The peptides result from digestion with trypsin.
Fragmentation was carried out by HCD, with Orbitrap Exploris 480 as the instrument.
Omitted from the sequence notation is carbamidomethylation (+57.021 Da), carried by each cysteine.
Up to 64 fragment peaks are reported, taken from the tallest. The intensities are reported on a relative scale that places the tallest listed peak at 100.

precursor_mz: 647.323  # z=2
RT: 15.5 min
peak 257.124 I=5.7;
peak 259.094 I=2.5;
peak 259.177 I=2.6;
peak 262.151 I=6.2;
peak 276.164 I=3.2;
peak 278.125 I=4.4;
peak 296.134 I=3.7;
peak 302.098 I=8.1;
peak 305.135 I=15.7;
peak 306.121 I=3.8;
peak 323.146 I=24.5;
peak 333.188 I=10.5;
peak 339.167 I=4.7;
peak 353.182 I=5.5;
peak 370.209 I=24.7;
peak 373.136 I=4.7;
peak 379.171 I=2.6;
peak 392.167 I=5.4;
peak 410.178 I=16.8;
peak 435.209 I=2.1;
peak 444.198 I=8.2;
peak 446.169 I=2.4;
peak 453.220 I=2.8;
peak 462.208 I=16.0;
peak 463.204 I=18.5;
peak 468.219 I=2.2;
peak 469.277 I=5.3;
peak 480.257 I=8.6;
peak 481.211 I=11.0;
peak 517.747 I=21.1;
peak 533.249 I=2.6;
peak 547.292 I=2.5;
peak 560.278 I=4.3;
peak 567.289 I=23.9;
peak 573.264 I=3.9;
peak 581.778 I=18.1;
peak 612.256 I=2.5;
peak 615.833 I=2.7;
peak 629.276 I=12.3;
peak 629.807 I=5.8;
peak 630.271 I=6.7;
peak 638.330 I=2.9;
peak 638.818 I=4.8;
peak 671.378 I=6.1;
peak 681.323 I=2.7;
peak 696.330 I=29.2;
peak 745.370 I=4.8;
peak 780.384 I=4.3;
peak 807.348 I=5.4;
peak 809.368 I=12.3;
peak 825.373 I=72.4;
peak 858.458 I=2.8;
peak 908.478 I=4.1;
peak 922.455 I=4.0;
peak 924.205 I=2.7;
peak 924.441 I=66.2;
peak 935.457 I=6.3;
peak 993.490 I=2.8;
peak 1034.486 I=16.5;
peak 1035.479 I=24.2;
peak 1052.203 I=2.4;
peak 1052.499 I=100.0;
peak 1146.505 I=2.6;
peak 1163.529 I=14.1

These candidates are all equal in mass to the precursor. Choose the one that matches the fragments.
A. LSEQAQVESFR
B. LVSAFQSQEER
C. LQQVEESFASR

LQQVEESFASR, choice C. Matched b and y ions per candidate: 0 for A, 1 for B and 10 for C.

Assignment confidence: near certain, 99%
Fragment annotation: 262.151 is y2 | 333.188 is y3 | 480.257 is y4 | 567.289 is y5 | 696.330 is y6 | 825.373 is y7 | 924.441 is y8 | 1052.499 is y9 | 370.209 is b3 | 469.277 is b4 | 1034.486 is y9-H2O | 1035.479 is y9-NH3 | 517.747 is y9-H2O 2+ | 1163.529 is y10-NH3 | 581.778 is y10-H2O 2+ | 353.182 is b3-NH3 | 638.818 is parent-NH3 2+ | 257.124 is internal-QQ | 259.094 is internal-EE